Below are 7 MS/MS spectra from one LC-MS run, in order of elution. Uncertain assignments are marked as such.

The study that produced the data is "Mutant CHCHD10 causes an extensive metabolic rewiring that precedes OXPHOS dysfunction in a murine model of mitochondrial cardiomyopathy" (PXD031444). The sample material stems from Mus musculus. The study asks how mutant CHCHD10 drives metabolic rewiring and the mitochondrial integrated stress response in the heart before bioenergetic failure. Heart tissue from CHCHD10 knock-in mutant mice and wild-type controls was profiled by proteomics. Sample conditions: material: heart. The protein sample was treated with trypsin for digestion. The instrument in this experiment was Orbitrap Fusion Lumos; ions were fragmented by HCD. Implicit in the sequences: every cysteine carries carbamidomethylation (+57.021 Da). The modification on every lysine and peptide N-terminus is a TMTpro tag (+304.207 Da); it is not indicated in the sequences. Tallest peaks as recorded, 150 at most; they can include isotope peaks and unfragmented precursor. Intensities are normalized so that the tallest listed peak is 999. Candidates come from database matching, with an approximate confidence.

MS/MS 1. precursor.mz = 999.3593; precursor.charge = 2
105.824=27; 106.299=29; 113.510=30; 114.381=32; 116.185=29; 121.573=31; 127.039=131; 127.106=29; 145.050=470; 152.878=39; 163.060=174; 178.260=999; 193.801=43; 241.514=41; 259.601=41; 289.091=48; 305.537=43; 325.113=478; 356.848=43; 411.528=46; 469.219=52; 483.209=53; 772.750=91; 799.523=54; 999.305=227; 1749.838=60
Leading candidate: unassigned
Precursor neutral mass: 1996.704 Da

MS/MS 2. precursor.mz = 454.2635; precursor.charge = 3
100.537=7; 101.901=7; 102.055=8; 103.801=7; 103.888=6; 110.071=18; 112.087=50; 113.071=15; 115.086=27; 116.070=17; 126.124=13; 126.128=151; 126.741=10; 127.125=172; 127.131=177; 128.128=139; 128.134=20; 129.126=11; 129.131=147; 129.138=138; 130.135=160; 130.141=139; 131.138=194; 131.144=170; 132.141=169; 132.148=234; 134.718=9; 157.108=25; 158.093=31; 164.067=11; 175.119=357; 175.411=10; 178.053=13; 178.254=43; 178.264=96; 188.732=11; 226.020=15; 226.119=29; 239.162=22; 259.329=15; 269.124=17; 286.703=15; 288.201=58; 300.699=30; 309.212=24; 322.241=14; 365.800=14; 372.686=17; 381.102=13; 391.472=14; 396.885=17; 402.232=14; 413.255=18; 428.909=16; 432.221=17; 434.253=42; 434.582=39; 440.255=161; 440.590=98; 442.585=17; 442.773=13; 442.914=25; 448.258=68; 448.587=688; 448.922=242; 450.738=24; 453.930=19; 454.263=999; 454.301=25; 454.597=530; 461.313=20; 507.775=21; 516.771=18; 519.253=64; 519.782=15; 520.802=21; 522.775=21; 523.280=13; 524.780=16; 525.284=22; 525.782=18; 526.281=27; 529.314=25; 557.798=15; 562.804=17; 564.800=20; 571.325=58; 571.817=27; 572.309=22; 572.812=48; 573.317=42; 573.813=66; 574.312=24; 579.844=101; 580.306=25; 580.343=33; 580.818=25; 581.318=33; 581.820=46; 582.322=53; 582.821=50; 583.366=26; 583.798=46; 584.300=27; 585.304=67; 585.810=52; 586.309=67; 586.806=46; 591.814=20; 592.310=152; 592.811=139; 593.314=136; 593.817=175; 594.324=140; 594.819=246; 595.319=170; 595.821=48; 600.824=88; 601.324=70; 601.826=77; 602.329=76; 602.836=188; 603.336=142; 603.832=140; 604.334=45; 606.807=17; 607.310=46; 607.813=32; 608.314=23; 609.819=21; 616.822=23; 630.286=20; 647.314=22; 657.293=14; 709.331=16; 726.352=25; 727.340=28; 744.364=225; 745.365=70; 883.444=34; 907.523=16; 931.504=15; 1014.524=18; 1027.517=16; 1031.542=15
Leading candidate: RRPQSQER (high)
Modified residues: only the fixed ones; From protein: Microtubule-associated protein 6 (Map6, Q7TSJ2); Precursor neutral mass: 1359.769 Da; Order not fixed by the main ion series: none
Ion assignments:
y1 +R 175.119
y3 +QE 432.221
y4 +S 519.253
y5 +Q 647.314
y6 +P 744.364
y6²⁺ 372.686
y7²⁺ +R 450.738
b1 +R 461.313
b2²⁺ +R 309.212
b6²⁺ 529.314
y1-H2O 157.108
y1-NH3 158.093
y5-NH3 630.286
y6-H2O 726.352
y6-NH3 727.340
y7-NH3 883.444
b2-NH3²⁺ 300.699
b4-NH3²⁺ 413.255
b6-NH3²⁺ 520.802
parent-H2O³⁺ 448.258
parent-NH3³⁺ 448.587
parent³⁺ 454.263
imm E 102.055
imm R-NH3 112.087
reporter ion 126.124
reporter ion 126.128
reporter ion 127.125
reporter ion 127.131
reporter ion 128.128
reporter ion 128.134
reporter ion 129.126
reporter ion 129.131
reporter ion 129.138
reporter ion 130.135
reporter ion 130.141
reporter ion 131.138
reporter ion 131.144
reporter ion 132.141
reporter ion 132.148
parent-NH3³⁺ 13C 448.922
parent³⁺ 13C 454.597
y6 13C 745.365

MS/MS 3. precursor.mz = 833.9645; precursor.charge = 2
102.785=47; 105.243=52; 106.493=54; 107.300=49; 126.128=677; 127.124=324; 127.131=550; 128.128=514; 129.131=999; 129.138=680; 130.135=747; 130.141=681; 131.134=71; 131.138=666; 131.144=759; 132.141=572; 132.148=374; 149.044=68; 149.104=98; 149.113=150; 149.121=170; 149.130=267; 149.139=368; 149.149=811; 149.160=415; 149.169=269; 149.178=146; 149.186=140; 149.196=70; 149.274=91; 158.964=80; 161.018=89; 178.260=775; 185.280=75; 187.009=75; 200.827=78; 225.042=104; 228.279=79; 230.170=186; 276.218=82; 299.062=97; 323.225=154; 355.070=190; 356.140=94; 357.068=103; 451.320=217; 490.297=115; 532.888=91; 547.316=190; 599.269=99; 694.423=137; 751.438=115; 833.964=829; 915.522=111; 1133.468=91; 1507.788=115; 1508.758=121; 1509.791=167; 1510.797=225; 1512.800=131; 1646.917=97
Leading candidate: GGAGPGGTGGGWK (moderate)
Precursor neutral mass: 1665.914 Da
Ion assignments:
y1 +K 451.320
y3 +GW 694.423
y4 +G 751.438
b3 +GGA 490.297
b4 +G 547.316
parent²⁺ 833.964
reporter ion 126.128
reporter ion 127.124
reporter ion 127.131
reporter ion 128.128
reporter ion 129.131
reporter ion 129.138
reporter ion 130.135
reporter ion 130.141
reporter ion 131.134
reporter ion 131.138
reporter ion 131.144
reporter ion 132.141
reporter ion 132.148

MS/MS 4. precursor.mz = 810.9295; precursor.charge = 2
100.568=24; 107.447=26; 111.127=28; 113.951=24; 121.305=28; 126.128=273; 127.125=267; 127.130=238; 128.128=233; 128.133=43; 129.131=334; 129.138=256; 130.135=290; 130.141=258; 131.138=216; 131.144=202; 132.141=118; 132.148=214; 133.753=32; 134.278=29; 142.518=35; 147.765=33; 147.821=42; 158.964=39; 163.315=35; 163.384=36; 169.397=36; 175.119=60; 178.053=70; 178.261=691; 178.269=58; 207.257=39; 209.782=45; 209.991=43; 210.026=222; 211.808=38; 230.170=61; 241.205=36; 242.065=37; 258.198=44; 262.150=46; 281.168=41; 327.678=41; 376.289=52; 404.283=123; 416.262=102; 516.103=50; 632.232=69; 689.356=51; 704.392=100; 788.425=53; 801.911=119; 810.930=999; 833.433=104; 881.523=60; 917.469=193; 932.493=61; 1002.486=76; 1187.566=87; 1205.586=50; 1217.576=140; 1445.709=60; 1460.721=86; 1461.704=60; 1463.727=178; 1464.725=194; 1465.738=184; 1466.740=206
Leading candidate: no reliable match
Precursor neutral mass: 1619.844 Da

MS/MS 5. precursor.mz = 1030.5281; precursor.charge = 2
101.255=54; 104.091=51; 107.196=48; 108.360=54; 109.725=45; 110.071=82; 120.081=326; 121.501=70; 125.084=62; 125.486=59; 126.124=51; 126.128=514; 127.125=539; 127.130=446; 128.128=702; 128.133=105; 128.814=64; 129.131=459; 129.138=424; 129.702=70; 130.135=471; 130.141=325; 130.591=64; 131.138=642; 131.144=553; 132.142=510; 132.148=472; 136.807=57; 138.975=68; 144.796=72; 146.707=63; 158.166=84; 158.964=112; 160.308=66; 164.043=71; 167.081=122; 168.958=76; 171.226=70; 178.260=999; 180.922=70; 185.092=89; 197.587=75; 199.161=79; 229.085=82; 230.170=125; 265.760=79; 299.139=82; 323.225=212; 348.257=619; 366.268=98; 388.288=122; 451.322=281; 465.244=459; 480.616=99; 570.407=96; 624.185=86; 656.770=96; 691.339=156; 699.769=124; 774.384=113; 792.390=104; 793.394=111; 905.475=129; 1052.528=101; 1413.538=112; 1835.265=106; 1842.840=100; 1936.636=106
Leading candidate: unassigned
Precursor neutral mass: 2059.042 Da

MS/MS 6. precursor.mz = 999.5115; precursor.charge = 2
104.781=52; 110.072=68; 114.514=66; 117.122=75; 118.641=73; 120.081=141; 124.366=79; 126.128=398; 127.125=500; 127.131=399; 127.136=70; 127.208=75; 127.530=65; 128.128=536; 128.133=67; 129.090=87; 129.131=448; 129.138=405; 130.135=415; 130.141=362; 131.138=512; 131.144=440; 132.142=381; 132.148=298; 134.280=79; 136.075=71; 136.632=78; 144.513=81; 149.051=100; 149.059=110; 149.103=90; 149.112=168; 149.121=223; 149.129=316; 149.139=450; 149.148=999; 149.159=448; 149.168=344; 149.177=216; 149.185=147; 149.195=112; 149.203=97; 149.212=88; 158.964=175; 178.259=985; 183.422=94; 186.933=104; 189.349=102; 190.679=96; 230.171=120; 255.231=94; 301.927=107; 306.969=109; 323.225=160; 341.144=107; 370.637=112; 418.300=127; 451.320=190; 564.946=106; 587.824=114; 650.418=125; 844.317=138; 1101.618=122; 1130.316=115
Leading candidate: no reliable match
Precursor neutral mass: 1997.008 Da

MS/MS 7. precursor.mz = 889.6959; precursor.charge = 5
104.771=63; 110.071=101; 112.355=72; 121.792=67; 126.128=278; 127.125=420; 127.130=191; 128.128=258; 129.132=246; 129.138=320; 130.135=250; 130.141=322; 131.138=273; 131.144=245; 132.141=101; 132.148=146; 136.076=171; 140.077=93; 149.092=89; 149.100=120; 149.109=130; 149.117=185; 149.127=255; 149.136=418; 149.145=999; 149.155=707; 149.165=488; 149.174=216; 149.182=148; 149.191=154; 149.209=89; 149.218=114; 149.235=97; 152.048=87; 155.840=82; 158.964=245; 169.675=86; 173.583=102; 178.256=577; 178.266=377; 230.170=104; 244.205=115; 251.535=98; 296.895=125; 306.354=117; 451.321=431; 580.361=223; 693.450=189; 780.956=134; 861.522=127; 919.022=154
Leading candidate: unidentified
Precursor neutral mass: 4443.443 Da